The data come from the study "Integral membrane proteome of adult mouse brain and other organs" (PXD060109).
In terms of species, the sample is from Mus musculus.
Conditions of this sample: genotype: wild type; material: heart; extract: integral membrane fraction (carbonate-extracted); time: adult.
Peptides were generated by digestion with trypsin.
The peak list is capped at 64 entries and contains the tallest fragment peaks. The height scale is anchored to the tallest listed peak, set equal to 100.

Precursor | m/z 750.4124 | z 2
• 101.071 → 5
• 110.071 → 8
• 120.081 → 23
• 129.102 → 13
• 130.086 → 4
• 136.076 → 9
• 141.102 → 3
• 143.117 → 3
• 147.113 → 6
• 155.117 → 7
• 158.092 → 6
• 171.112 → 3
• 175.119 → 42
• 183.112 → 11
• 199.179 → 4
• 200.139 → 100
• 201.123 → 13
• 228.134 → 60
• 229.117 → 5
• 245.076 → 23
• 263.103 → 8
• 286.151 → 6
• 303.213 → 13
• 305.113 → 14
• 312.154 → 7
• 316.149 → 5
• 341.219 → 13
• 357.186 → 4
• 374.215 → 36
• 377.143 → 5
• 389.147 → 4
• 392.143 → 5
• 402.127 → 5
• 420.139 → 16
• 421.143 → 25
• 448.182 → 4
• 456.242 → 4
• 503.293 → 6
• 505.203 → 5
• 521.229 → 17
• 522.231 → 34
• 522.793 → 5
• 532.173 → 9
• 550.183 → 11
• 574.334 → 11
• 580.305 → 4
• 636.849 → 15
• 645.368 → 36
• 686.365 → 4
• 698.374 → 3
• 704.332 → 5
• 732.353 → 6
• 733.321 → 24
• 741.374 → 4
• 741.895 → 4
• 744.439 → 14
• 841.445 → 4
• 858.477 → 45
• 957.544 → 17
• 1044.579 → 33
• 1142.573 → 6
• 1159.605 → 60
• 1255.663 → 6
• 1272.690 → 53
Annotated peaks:
m/z 143.117: internal VA-CO
m/z 158.092: y1-NH3
m/z 171.112: internal VA
m/z 175.119: y1
m/z 200.139: a2
m/z 201.123: internal LD-CO
m/z 228.134: b2
m/z 229.117: internal LD
m/z 303.213: y2
m/z 316.149: internal LDS
m/z 341.219: b3
m/z 456.242: b4
m/z 503.293: y4
m/z 522.793: y10++
m/z 574.334: y5
m/z 580.305: y11++
m/z 636.849: y12++
m/z 645.368: y6
m/z 741.895: parent-NH3++
m/z 744.439: y7
m/z 841.445: y8-NH3
m/z 858.477: y8
m/z 957.544: y9
m/z 1044.579: y10
m/z 1142.573: y11-NH3
m/z 1159.605: y11
m/z 1255.663: y12-NH3
m/z 1272.690: y12
Ranking: {"NILDSVNVAAAEKR": 0.99}
Mods: none
Chemical formula: C63H110N20O22
Mass error: -0.1 ppm
Backbone bonds with an ion: 11 of 13
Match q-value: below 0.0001
Taxon: Mus musculus
Stretches of unproven order: N1-I2, A11-E12